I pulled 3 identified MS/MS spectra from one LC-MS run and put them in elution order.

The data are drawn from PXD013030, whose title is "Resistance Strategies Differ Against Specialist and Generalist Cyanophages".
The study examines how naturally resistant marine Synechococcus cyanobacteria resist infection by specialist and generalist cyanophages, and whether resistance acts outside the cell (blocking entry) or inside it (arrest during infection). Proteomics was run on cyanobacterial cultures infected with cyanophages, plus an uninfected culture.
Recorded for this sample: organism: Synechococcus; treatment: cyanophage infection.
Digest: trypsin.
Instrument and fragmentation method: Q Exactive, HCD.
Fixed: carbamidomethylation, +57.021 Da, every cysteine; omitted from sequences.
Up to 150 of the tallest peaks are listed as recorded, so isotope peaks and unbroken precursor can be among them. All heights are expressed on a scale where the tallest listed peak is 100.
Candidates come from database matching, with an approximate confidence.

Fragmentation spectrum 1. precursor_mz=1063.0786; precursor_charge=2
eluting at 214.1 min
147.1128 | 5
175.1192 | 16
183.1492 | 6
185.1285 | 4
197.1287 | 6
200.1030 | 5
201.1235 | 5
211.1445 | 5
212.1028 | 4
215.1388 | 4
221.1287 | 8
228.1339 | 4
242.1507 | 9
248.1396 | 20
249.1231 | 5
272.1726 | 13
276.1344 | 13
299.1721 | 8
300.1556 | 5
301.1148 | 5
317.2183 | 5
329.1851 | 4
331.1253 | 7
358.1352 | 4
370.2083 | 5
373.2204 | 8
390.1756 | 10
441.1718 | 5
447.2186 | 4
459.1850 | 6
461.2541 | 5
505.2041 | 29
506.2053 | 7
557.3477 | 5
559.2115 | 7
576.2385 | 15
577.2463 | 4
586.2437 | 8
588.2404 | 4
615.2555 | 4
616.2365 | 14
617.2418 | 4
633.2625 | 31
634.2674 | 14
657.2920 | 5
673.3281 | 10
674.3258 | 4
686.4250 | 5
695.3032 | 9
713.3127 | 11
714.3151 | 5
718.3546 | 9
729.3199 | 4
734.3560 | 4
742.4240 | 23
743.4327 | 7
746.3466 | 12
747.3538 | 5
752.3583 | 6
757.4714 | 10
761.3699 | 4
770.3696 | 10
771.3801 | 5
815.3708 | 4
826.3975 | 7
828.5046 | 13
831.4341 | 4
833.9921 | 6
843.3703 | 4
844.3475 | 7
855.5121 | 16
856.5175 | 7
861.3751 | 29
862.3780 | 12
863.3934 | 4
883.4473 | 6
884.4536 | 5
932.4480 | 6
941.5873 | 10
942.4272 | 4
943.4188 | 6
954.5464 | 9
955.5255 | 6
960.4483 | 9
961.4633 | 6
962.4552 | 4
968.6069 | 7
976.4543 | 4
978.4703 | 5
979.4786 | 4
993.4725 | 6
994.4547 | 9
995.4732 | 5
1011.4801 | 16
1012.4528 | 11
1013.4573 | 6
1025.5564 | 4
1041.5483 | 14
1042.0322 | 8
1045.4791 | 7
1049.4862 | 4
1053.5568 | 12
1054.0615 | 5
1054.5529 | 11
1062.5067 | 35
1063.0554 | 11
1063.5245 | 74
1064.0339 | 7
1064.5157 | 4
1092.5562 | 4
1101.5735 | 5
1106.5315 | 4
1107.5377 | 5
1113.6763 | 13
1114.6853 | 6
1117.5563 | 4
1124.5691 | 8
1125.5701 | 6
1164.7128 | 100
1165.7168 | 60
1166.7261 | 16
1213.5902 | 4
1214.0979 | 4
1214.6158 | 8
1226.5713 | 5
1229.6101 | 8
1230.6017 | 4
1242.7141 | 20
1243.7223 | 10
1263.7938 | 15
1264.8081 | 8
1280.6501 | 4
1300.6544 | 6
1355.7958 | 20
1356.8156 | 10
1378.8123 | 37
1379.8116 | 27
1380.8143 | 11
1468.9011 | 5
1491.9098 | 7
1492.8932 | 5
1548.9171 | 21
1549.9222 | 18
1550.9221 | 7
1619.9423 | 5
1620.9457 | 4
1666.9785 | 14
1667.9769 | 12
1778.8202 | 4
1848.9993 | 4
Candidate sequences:
* GAAGSDPTLLETALAAQQLGLK - 99%
Theoretical neutral mass: 2124.1426 Da; Cleavages seen: 12 of 21
Interpreted peaks: y1 = 147.1128; b3 = 200.1030; y3 = 317.2183; b6-H2O = 441.1718; b6 = 459.1850; y11++ = 557.3477; b8 = 657.2920; y6 = 686.4250; b9-H2O = 752.3583; y7 = 757.4714; b9 = 770.3696; b9 13C = 771.3801; y8 = 828.5046; y16++ = 833.9921; b10 = 883.4473; b10 13C = 884.4536; y9 = 941.5873; y19-H2O++ = 954.5464; y21-H2O++ = 1025.5564; y11 = 1113.6763; y11 13C = 1114.6853; y12 = 1242.7141; y12 13C = 1243.7223; y13 = 1355.7958; y14 = 1468.9011; y16 = 1666.9785; y16 13C = 1667.9769

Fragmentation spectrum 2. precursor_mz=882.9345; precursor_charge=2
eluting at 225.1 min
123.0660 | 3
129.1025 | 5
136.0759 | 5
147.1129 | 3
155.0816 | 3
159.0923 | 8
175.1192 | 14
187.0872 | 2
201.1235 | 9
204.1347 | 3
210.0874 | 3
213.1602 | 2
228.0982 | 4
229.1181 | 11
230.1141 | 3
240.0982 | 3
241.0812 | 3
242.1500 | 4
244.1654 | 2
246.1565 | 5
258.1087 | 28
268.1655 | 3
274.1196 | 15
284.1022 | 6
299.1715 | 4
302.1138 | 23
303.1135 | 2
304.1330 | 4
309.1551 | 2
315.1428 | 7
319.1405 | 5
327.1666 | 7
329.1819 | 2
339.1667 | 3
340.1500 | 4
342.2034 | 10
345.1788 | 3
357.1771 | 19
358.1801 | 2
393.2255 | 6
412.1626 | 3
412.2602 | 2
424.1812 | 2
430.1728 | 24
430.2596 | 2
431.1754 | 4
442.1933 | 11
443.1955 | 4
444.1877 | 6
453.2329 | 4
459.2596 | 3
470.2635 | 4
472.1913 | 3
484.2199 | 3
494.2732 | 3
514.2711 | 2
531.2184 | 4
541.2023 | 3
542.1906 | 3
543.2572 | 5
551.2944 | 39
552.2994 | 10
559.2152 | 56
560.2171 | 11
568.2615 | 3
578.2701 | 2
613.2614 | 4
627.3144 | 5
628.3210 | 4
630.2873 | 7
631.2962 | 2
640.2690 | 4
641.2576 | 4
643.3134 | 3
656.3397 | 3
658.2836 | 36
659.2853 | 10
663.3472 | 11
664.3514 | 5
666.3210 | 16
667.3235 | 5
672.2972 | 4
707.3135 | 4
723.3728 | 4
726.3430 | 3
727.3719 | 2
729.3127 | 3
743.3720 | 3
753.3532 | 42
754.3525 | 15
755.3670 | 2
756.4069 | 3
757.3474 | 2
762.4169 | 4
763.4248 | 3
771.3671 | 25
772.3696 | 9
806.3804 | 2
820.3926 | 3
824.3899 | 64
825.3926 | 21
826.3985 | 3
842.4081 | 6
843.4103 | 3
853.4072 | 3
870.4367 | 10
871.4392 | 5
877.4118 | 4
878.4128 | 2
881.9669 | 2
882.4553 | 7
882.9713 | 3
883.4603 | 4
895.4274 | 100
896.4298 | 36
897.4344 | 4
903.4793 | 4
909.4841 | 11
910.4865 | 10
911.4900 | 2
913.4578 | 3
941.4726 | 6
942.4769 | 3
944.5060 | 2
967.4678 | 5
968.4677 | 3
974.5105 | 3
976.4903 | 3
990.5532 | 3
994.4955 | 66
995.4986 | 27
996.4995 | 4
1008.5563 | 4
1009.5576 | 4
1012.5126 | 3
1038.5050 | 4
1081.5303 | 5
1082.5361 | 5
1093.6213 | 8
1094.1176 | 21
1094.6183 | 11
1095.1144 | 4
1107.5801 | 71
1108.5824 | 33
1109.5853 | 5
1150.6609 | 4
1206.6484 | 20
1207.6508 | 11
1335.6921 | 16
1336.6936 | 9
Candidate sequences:
* DWQEVLVAASDGTFAR - 99%
Theoretical neutral mass: 1763.8479 Da; Cleavages seen: 14 of 15
Interpreted peaks: imm. W = 159.0923; y1 = 175.1192; internal EV-CO = 201.1235; internal VL = 213.1602; internal EV = 229.1181; internal AAS = 230.1141; internal QE-H2O = 240.0982; internal VAA = 242.1500; y2 = 246.1565; internal QE = 258.1087; a2 = 274.1196; b2-H2O = 284.1022; b2 = 302.1138; internal WQ = 315.1428; internal VAAS = 329.1819; internal QEV-H2O = 339.1667; internal EVL = 342.2034; internal QEV = 357.1771; internal QEV 13C = 358.1801; y3 = 393.2255; b3-H2O = 412.1626; b3 = 430.1728; b3 13C = 431.1754; internal WQE = 444.1877; internal QEVL = 470.2635; y4 = 494.2732; a4 = 531.2184; b4-H2O = 541.2023; b4-NH3 = 542.1906; internal WQEV = 543.2572; y5 = 551.2944; y5 13C = 552.2994; b4 = 559.2152; b4 13C = 560.2171; a5 = 630.2873; a5 13C = 631.2962; b5-H2O = 640.2690; b5-NH3 = 641.2576; b5 = 658.2836; b5 13C = 659.2853; y6 = 666.3210; y6 13C = 667.3235; y14-H2O++ = 723.3728; a6 = 743.3720; y7 = 753.3532; y7 13C = 754.3525; b6 = 771.3671; b6 13C = 772.3696; y8-H2O = 806.3804; y8 = 824.3899; y8 13C = 825.3926; y8 13C2 = 826.3985; b7-NH3 = 853.4072; b7 = 870.4367; b7 13C = 871.4392; y9-H2O = 877.4118; y9-H2O 13C = 878.4128; y9 = 895.4274; y9 13C = 896.4298; y9 13C2 = 897.4344; b8 = 941.4726; b8 13C = 942.4769; y10-H2O = 976.4903; y10 = 994.4955; y10 13C = 995.4986; y10 13C2 = 996.4995; b9 = 1012.5126; b10-H2O = 1081.5303; b10-H2O 13C = 1082.5361; y11 = 1107.5801; y11 13C = 1108.5824; y11 13C2 = 1109.5853; y12 = 1206.6484; y12 13C = 1207.6508; y13 = 1335.6921; y13 13C = 1336.6936

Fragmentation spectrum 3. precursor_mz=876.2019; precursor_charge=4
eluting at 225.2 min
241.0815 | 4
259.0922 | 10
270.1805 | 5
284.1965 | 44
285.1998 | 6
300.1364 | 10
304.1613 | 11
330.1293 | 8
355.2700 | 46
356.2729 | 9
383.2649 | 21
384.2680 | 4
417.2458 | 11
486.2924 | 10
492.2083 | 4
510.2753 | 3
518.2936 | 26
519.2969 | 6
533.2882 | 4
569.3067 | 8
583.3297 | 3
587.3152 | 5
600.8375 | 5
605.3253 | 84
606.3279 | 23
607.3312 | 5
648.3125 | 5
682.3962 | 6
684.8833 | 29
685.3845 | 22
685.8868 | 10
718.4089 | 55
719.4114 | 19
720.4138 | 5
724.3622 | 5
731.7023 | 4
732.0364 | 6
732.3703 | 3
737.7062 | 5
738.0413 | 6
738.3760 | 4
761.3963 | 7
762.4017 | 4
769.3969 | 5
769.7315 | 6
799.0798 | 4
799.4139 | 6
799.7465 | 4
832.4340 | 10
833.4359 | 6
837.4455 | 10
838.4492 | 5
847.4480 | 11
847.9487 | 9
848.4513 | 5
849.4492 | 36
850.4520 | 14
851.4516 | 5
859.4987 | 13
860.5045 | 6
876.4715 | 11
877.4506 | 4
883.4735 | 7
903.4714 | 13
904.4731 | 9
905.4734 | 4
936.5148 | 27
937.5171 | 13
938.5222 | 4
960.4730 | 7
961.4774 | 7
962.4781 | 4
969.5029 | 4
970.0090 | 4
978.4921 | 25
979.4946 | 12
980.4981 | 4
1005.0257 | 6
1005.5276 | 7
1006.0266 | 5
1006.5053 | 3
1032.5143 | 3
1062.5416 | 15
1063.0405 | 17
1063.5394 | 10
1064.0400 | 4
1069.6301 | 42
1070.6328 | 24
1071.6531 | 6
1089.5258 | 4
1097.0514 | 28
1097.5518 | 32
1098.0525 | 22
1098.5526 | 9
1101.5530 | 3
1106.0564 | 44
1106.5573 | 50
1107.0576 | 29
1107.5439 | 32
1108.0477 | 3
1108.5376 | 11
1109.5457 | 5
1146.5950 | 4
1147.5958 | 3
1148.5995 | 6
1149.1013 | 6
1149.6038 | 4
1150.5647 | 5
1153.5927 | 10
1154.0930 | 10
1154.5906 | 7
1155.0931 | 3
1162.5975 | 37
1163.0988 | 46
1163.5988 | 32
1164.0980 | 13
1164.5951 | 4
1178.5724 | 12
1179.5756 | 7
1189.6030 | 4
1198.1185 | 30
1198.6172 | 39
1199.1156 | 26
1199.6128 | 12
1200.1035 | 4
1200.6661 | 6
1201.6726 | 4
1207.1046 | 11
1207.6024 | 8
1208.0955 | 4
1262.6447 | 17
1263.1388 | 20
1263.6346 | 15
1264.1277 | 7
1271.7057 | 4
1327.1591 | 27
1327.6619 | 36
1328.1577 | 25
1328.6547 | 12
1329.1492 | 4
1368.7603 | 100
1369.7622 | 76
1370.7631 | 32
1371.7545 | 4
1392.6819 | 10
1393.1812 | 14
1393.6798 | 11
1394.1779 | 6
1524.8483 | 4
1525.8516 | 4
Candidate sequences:
* TVATVDHIVPTTSQSRPFADSLAEEMLSTLER - 90%
Theoretical neutral mass: 3500.7457 Da; Cleavages seen: 18 of 31
Interpreted peaks: internal EE-H2O = 241.0815; internal EE = 259.0922; y2 = 304.1613; internal AEE = 330.1293; y3 = 417.2458; y4 = 518.2936; y4 13C = 519.2969; y5 = 605.3253; y5 13C = 606.3279; y5 13C2 = 607.3312; y6 = 718.4089; y6 13C = 719.4114; y6 13C2 = 720.4138; b7 = 724.3622; b21+++ = 737.7062; b21+++ 13C = 738.0413; b21+++ 13C2 = 738.3760; b15++ = 769.3969; b23+++ = 799.0798; b23+++ 13C = 799.4139; b23+++ 13C2 = 799.7465; b8 = 837.4455; b8 13C = 838.4492; b16++ = 847.4480; b16++ 13C = 847.9487; b16++ 13C2 = 848.4513; y7 = 849.4492; y7 13C = 850.4520; y7 13C2 = 851.4516; b9 = 936.5148; b9 13C = 937.5171; b9 13C2 = 938.5222; y8-H2O = 960.4730; y8-H2O 13C = 961.4774; y8-H2O 13C2 = 962.4781; b18++ = 969.5029; b18++ 13C = 970.0090; y8 = 978.4921; y8 13C = 979.4946; y8 13C2 = 980.4981; b19++ = 1005.0257; b19++ 13C = 1005.5276; b19++ 13C2 = 1006.0266; b20++ = 1062.5416; b20++ 13C = 1063.0405; b20++ 13C2 = 1063.5394; b20++ 13C3 = 1064.0400; y9-H2O = 1089.5258; b21-H2O++ = 1097.0514; b21-H2O++ 13C = 1097.5518; b21-H2O++ 13C2 = 1098.0525; b21-H2O++ 13C3 = 1098.5526; b21++ = 1106.0564; b21++ 13C = 1106.5573; b21++ 13C2 = 1107.0576; y9 = 1107.5439; y9 13C = 1108.5376; y9 13C2 = 1109.5457; b22-H2O++ = 1153.5927; b22-H2O++ 13C = 1154.0930; b22-H2O++ 13C2 = 1154.5906; b22-H2O++ 13C3 = 1155.0931; b22++ = 1162.5975; b22++ 13C = 1163.0988; b22++ 13C2 = 1163.5988; b22++ 13C3 = 1164.0980; y10 = 1178.5724; y10 13C = 1179.5756; b23-NH3++ = 1189.6030; b23++ = 1198.1185; b23++ 13C = 1198.6172; b23++ 13C2 = 1199.1156; b23++ 13C3 = 1199.6128; b24++ = 1262.6447; b24++ 13C = 1263.1388; b24++ 13C2 = 1263.6346; b24++ 13C3 = 1264.1277; b25++ = 1327.1591; b25++ 13C = 1327.6619; b25++ 13C2 = 1328.1577; b25++ 13C3 = 1328.6547; b26++ = 1392.6819; b26++ 13C = 1393.1812; b26++ 13C2 = 1393.6798; b26++ 13C3 = 1394.1779